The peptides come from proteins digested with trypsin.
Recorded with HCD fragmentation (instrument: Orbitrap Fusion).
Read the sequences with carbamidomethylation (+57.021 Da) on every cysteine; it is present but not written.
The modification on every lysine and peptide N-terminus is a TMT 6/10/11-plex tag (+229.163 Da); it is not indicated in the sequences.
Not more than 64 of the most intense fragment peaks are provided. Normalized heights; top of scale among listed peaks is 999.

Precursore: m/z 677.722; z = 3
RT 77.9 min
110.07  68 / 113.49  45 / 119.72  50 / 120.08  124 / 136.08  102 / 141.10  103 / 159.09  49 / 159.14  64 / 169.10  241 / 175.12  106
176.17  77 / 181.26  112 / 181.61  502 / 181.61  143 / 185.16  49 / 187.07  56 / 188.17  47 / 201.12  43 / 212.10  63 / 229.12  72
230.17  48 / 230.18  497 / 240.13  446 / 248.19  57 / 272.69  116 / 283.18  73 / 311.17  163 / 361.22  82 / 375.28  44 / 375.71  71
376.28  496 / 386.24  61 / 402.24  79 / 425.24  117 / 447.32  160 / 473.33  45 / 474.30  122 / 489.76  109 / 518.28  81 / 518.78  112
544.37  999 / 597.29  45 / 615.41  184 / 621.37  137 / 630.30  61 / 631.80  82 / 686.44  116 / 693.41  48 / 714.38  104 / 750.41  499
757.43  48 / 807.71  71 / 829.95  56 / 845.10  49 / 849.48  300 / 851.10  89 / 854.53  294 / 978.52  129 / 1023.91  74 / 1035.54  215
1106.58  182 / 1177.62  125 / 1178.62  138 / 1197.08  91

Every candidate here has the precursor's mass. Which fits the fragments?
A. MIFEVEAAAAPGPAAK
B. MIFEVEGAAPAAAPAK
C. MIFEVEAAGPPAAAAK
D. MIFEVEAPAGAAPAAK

The answer is B, MIFEVEGAAPAAAPAK. Matches among the b and y ions: 9 for A, 16 for B, 10 for C and 10 for D.

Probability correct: 99%
Peak identities: 376.28 = y1, 447.32 = y2, 544.37 = y3, 272.69 = y3^2, 615.41 = y4, 686.44 = y5, 854.53 = y7, 361.22 = b1, 474.30 = b2, 621.37 = b3, 750.41 = b4, 849.48 = b5, 978.52 = b6, 1035.54 = b7, 1106.58 = b8, 1177.62 = b9, 141.10 = internal-AP-CO, 169.10 = internal-AP, 187.07 = internal-EG, 240.13 = internal-AAP, 311.17 = internal-AAPA, 120.08 = imm. F, 1178.62 = b9 13C